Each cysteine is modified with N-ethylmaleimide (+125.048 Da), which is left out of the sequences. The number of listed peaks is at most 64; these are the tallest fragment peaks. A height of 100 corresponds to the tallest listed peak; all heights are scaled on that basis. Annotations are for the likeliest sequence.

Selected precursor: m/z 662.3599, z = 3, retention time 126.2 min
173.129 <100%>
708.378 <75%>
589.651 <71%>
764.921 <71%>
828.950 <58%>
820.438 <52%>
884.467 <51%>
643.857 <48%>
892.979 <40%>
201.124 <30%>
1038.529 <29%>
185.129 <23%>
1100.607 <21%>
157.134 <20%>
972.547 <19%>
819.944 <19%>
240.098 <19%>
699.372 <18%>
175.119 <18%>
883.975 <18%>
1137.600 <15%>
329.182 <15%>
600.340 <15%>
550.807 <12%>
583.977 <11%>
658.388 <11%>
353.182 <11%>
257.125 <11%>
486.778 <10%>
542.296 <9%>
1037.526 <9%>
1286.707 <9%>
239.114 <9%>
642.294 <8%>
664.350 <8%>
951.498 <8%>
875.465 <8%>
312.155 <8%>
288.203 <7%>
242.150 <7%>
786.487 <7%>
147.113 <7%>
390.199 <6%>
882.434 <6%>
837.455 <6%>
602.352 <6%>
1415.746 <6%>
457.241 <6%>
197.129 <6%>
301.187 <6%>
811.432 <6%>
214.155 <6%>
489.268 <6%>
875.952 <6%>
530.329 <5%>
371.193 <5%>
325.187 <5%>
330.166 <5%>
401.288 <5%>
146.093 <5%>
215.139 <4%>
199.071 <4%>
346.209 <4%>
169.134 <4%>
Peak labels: 173.13 [a2], 175.12 [y1], 201.12 [b2], 214.16 [int. LQ-CO], 242.15 [int. LQ], 257.13 [int. QQ], 288.20 [y2], 301.19 [a3], 312.16 [b3-NH3], 329.18 [b3], 330.17 [int. LES], 353.18 [int. QLE-H2O], 371.19 [int. QLE], 401.29 [y3], 457.24 [b4], 486.78 [y8++], 530.33 [y4], 542.30 [y9-NH3++], 550.81 [y9++], 600.34 [y10++], 643.86 [y11++], 658.39 [y5], 664.35 [b12++], 699.37 [b6], 708.38 [y12++], 764.92 [y13++], 786.49 [y6], 819.94 [y14-H2O++], 820.44 [y14-NH3++], 828.95 [y14++], 883.98 [y15-H2O++], 884.47 [y15-NH3++], 892.98 [y15++], 972.55 [y8], 1100.61 [y9], 1286.71 [y11], 1415.75 [y12]
Proposed peptide: SLQQLESVQGEKQELLR
Estimated confidence: secure
Other contenders: nothing close
Mods: none
Molecular formula: C84H145N25O30
Theoretical neutral mass: 1984.0589 Da
Mass error: -0.5 ppm
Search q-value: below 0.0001
Measured neutral mass: 1984.058 Da
Likely also present: ALVSNSFIVGGEK [z=2] - 147.11 [y1], 185.13 [b2], 390.20 [y4], 489.27 [y5], 602.35 [y6], 1037.53 [y10]

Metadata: The biological material was derived from Drosophila melanogaster. Sample details: strain: S2R+; material: cells; genotype: control knockdown (lacZ dsRNA). The digesting enzyme was trypsin. Mass spectrometer: Q Exactive Plus. Fragmentation method: HCD.